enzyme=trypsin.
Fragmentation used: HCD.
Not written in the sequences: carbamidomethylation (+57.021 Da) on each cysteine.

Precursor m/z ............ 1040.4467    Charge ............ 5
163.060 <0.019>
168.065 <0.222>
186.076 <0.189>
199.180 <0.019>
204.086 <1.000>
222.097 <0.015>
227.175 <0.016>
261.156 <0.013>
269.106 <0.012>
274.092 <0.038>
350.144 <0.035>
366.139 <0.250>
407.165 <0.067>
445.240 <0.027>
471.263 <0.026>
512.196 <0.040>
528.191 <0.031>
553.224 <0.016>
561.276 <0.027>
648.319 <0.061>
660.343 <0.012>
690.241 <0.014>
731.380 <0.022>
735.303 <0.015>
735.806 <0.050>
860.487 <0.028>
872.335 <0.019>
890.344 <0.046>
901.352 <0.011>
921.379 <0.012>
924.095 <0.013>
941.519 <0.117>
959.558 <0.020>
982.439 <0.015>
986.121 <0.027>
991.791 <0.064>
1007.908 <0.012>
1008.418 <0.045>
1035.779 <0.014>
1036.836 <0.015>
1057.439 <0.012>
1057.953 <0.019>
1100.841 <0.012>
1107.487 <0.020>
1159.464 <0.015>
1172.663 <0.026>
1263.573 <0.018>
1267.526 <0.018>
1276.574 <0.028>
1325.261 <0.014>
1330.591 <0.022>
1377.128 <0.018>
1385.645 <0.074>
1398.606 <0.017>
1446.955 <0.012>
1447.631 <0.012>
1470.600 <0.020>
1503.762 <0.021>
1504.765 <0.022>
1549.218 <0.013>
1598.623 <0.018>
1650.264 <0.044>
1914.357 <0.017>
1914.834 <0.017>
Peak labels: nothing assigned
Sequence: unknown
Precursor neutral mass: 5197.197 Da